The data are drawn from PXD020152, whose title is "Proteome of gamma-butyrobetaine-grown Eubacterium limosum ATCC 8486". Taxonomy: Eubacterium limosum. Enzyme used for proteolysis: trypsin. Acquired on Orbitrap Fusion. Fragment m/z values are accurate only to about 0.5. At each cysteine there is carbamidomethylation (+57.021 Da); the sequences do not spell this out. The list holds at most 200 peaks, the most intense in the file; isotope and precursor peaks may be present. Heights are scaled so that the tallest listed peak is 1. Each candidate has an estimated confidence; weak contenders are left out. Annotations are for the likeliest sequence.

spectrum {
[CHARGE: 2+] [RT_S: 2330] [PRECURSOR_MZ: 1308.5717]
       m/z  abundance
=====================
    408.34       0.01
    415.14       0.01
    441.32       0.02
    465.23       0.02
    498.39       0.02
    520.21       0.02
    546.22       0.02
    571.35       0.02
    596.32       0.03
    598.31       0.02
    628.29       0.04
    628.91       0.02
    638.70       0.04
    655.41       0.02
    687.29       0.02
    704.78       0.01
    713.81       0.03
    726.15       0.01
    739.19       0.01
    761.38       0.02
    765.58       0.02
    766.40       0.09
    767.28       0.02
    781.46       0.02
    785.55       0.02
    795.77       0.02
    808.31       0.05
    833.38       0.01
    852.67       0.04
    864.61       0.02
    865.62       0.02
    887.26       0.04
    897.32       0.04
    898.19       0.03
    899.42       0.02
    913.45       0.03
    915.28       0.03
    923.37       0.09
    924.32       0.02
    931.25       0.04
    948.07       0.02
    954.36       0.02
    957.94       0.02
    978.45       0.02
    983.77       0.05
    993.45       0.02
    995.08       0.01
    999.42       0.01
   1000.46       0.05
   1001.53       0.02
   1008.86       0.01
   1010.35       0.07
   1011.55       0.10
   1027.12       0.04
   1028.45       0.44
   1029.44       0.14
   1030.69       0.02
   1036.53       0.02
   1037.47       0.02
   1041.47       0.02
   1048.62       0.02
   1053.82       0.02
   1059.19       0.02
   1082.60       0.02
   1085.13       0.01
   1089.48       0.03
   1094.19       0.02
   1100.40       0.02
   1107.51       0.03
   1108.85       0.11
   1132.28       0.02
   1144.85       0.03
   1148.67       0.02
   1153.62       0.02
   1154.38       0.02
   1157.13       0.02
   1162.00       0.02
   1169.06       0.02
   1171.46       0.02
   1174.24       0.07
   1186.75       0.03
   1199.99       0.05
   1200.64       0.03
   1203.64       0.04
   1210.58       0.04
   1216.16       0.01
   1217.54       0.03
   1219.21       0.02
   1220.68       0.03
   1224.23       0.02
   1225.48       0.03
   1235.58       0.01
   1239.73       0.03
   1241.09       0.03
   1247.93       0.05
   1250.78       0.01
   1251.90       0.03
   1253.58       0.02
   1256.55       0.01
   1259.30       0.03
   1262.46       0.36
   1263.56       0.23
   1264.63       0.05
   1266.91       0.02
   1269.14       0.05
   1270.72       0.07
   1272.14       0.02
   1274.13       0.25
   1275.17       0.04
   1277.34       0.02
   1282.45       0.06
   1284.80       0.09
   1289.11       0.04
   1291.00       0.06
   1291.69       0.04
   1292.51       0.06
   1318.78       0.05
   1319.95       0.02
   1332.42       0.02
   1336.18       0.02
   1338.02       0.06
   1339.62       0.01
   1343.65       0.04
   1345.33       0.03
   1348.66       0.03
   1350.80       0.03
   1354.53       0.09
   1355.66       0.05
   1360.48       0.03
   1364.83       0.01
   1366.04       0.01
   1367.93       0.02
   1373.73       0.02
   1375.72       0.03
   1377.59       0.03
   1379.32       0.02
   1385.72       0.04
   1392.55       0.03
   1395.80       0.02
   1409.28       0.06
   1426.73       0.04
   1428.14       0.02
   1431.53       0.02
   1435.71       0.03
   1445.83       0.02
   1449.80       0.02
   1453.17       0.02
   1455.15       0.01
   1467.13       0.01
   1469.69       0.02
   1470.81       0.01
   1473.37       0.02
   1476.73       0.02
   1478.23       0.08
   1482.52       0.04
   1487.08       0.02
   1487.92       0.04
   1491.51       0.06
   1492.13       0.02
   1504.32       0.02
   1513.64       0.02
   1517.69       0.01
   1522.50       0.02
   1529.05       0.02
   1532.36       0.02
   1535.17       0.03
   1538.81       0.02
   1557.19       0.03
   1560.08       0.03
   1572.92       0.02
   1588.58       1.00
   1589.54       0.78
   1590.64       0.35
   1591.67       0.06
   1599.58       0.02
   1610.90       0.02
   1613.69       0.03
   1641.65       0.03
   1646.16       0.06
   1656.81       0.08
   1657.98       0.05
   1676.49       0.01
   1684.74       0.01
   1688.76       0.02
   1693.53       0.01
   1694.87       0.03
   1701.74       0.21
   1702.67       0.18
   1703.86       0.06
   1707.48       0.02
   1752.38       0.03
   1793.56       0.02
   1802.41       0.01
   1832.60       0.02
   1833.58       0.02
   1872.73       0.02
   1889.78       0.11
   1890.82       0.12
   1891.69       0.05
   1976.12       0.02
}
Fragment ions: 628.29 y5-NH3; 766.40 b7-H2O; 808.31 y6; 887.26 a8; 897.32 b8-H2O; 915.28 b8; 923.37 y7; 924.32 y7 13C; 1000.46 a9; 1010.35 b9-H2O; 1028.45 b9; 1029.44 b9 13C; 1107.51 b10-H2O; 1108.85 y18^2; 1262.46 y10; 1263.56 y10 13C; 1354.53 b12; 1355.66 b12 13C; 1377.59 y11; 1588.58 y13; 1589.54 y13 13C; 1701.74 y14; 1702.67 y14 13C; 1889.78 y16; 1890.82 y16 13C
Suggested sequence: EDGVYYGMLPNDPEIDYFGYMK, 0.99
Elemental formula: C120H166N24O38S2; Calculated monoisotopic mass: 2615.1236 Da; Error: +2.0 ppm; Matched intensity: 45%; Cleavages seen: 8 of 21; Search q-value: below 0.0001